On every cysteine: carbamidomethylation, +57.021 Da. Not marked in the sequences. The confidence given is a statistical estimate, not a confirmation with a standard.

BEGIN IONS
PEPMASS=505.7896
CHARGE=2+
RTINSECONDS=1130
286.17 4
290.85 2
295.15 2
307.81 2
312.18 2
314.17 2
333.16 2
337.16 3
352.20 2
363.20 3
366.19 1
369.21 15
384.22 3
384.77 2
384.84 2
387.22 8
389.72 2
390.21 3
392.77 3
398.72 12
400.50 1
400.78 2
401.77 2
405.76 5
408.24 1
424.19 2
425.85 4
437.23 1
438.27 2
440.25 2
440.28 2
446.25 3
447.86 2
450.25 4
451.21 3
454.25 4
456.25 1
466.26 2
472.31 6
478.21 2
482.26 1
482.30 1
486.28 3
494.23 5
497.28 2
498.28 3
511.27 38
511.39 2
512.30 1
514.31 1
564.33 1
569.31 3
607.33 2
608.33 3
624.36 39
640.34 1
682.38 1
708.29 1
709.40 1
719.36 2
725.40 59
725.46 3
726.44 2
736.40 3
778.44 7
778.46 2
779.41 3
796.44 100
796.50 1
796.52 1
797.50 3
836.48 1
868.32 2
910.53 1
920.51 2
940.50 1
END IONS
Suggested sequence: TIATIGAAHR
Reliability: firm, 99%
Lower-ranked matches: none
Chemical formula: C43H75N15O13
Matched intensity: 73%
Bond coverage: 7 of 9
Species: Caulobacter vibrioides
Measured neutral mass: 1009.565 Da
Peaks accounted for:
- 286.17: b3
- 295.15: y2-NH3
- 312.18: y2
- 337.16: internal-GAAH
- 363.20: y7²⁺
- 366.19: y3-NH3
- 369.21: b4-H2O
- 387.22: b4
- 389.72: y8-H2O²⁺
- 390.21: y8-NH3²⁺
- 398.72: y8²⁺
- 437.23: y4-NH3
- 446.25: y9-H2O²⁺
- 454.25: y4
- 482.30: b5-H2O
- 497.28: precursor-NH3²⁺
- 511.27: y5
- 607.33: y6-NH3
- 624.36: y6
- 725.40: y7
- 778.44: y8-H2O
- 779.41: y8-NH3
- 796.44: y8
- 836.48: b9

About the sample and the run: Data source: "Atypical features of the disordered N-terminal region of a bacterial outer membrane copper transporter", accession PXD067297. Origin (species): Caulobacter vibrioides NA1000. Sample details: strain: NA1000; medium: PYE. Peptides were generated by digestion with trypsin. Instrument: timsTOF Pro.